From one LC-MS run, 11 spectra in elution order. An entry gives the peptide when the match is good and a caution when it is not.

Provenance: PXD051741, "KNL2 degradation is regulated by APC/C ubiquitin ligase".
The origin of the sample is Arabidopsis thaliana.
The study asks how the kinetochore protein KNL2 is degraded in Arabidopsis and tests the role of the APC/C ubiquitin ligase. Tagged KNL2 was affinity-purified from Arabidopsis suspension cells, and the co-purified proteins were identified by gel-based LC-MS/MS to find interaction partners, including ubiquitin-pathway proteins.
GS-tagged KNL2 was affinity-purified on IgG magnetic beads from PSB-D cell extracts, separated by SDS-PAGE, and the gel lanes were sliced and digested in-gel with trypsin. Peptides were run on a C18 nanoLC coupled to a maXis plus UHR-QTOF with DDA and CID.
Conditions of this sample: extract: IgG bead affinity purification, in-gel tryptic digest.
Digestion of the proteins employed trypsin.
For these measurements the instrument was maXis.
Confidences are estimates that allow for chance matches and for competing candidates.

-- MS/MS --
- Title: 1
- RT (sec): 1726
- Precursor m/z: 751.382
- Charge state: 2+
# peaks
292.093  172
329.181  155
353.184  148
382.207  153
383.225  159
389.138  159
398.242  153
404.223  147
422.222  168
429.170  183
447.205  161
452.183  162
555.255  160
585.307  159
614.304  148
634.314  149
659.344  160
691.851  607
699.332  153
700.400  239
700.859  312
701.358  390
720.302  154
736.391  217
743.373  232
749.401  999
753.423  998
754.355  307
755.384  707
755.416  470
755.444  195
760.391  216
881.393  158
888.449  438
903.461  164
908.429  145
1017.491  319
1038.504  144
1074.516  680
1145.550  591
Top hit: SGVLAGEGADQIQTR, probability 0.90
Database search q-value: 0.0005
Fragment assignments: 404.223 (y3), 760.391 (y6), 888.449 (y8), 1017.491 (y9), 1074.516 (y10), 1145.550 (y11)

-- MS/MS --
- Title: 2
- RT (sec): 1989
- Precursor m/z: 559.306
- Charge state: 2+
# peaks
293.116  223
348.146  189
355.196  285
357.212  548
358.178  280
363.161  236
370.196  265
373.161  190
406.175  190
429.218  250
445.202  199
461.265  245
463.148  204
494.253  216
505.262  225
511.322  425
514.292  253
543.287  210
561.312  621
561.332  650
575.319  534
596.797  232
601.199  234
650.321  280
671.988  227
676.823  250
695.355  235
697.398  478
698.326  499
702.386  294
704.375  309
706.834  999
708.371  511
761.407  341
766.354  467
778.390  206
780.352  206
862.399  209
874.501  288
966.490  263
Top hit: DKLWPM[Oxidation]LAK, probability 0.90
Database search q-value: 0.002
From protein: Elongation factor 2 (LOS1, Q9ASR1)
Fragment assignments: 357.212 (b3), 511.322 (y5-CH4SO), 543.287 (b4), 575.319 (y5), 697.398 (y6-CH4SO), 761.407 (y6), 874.501 (y7)

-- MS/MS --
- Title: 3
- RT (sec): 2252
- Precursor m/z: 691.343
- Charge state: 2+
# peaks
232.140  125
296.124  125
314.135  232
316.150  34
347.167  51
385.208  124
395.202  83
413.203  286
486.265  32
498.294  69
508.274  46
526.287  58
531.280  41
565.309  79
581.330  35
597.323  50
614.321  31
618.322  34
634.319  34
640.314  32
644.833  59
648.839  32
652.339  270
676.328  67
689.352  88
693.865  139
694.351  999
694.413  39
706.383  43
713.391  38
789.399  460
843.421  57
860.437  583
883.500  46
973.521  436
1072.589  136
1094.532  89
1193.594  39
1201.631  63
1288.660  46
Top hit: STVDENIYEIAK, probability 0.60
Fragment assignments: 1094.532 (y9), 1193.594 (y10)

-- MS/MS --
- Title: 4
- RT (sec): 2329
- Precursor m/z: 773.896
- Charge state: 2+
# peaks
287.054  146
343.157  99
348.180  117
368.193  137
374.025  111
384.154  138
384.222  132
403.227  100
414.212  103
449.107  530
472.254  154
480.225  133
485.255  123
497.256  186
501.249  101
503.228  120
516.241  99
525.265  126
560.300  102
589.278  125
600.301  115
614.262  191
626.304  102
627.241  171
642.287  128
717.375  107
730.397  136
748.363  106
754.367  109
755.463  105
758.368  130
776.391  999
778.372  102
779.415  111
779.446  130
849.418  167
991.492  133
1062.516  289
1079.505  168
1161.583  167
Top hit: GGTGIVAAATGMDGQIK, probability 0.90
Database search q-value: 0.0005
Fragment assignments: 368.193 (b5-H2O), 560.300 (y5), 748.363 (y7), 849.418 (y8), 991.492 (y10), 1062.516 (y11), 1161.583 (y12)

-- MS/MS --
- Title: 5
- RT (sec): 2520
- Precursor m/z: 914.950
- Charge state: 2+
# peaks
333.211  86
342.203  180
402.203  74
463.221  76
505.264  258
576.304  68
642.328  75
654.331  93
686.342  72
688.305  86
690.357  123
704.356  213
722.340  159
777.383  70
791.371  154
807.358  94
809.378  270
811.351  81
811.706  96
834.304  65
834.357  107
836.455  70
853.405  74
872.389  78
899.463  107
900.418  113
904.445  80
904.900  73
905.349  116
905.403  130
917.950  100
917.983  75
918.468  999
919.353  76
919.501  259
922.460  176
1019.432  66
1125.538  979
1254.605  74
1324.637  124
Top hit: DLLYAQPADSSTAYVSK, probability 0.90
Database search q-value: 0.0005
Fragment assignments: 333.211 (y3), 342.203 (b3), 505.264 (b4), 576.304 (b5), 686.342 (b6-H2O), 704.356 (b6), 1125.538 (y11), 1324.637 (y13)

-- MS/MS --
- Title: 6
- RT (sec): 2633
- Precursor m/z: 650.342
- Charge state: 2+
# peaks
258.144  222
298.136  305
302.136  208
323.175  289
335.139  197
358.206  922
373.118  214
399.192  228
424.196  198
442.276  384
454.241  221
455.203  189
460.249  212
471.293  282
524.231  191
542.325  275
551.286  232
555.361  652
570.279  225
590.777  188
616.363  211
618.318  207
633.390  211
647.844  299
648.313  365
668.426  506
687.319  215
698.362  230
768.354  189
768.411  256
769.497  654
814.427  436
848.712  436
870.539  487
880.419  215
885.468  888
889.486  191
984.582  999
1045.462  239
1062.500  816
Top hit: SDVLADDLLPNK, probability 0.90
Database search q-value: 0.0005
Fragment assignments: 302.136 (b3), 358.206 (y3), 471.293 (y4), 814.427 (y7), 885.468 (y8)

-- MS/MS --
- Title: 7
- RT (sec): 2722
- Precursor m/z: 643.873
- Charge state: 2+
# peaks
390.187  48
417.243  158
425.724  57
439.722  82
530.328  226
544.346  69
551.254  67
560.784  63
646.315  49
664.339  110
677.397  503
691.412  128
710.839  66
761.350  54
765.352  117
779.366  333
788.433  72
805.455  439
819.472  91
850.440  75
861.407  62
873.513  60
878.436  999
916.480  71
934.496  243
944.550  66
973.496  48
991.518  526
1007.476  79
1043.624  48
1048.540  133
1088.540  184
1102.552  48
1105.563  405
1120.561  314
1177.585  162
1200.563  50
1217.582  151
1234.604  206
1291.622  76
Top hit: SGVVASLIAVSQR, probability 0.90
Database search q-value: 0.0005
Fragment assignments: 873.513 (y8), 944.550 (y9), 1043.624 (y10)

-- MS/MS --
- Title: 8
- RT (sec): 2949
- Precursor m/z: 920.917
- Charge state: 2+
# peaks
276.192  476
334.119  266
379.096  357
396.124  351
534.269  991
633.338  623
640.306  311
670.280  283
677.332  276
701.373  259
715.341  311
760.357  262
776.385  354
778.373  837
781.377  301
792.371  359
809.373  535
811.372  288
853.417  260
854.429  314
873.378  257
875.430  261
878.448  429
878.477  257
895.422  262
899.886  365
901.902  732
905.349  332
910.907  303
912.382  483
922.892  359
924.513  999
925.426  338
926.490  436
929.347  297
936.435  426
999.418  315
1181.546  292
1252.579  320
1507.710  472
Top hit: WM[Oxidation]GPSNAVEGYVPFDR, probability 0.90
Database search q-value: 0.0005
Fragment assignments: 334.119 (b2), 534.269 (y4), 633.338 (y5), 677.332 (y12(2+)), 853.417 (y7), 1507.710 (y14)

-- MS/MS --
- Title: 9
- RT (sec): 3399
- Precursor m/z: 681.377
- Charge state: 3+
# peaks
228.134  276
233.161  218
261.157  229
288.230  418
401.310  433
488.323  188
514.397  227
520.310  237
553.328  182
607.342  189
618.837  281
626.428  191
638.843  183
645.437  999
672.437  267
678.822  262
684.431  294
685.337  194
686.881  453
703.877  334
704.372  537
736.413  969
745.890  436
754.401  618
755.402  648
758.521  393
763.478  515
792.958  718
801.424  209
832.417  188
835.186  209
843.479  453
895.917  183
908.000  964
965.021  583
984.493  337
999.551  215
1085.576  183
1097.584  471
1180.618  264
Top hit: LNETLVSDRNEVLALLSR, probability 0.90
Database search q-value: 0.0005
Fragment assignments: 228.134 (b2), 488.323 (y4), 672.437 (y6), 686.881 (y12(2+)), 736.413 (y13(2+)), 792.958 (y14(2+)), 843.479 (y15(2+)), 908.000 (y16(2+)), 965.021 (y17(2+))

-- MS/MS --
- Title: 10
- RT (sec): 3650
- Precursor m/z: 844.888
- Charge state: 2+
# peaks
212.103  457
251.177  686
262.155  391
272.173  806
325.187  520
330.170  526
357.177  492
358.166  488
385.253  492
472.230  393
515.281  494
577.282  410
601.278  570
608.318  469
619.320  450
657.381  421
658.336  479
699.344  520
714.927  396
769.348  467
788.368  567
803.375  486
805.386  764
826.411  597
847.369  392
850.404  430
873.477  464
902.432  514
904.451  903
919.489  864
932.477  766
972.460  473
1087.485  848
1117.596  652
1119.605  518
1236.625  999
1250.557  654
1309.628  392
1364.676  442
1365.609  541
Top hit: NPLNYDSWFDYVR, probability 0.99
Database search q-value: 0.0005
Fragment assignments: 212.103 (b2), 325.187 (b3), 699.344 (y5), 972.460 (y7), 1087.485 (y8), 1250.557 (y9)

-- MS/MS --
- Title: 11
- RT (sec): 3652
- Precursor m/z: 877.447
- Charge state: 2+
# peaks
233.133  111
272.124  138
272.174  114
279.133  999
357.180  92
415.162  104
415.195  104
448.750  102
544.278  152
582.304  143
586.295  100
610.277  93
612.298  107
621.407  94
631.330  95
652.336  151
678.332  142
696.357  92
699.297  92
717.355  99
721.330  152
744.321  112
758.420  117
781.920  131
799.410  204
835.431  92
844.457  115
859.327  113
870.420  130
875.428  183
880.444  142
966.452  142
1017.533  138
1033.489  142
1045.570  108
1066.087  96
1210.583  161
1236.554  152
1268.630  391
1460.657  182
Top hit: VIWSPDGSLFGVAYSR, probability 0.90
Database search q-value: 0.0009
Fragment assignments: 586.295 (y11(2+)), 652.336 (y6), 678.332 (y13(2+)), 799.410 (y7), 1268.630 (y12)